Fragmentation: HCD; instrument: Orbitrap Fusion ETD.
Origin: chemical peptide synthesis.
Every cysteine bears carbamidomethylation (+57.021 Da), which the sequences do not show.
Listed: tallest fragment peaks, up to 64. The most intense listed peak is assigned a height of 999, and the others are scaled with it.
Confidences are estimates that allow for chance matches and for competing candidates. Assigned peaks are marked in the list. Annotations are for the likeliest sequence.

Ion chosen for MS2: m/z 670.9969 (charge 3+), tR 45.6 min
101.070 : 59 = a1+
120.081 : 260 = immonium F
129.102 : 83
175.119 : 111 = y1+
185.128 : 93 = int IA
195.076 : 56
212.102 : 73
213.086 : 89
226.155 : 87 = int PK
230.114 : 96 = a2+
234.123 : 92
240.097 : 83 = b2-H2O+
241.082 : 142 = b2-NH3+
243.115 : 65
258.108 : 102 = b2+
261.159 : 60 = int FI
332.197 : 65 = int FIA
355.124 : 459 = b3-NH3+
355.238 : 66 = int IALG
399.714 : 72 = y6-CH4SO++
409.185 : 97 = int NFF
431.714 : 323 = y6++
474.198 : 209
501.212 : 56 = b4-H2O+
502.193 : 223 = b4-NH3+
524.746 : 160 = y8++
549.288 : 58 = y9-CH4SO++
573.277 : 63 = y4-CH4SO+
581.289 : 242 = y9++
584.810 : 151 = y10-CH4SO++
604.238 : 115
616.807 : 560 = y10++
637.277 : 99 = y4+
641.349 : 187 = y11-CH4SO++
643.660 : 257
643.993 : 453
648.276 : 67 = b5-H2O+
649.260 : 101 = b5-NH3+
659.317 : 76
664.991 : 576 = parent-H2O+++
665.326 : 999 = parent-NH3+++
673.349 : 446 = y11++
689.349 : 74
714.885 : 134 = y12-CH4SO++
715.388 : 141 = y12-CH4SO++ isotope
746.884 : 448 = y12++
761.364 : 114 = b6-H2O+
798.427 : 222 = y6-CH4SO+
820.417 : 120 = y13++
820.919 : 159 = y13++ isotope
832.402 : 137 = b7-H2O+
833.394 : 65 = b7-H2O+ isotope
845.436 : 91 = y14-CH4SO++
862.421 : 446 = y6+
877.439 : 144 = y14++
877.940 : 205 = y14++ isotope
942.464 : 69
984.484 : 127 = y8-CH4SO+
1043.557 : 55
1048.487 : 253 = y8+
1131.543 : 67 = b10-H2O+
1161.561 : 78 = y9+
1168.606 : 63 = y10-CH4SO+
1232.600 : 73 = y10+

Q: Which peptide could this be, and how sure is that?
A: QENFFIALGEPKWM[Oxidation]ER 0.99

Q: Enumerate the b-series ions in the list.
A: b2.

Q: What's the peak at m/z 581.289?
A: m/z 581.289 is due to y9++, that is, the last 9 residues (LGEPKWMER), charge 2+.

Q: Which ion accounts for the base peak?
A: That's parent-NH3+++ at m/z 665.326, in other words the whole peptide after loss of ammonia.

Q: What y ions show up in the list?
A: y1, y4, y6, y8, y9, y10, y11, y12, y13 and y14.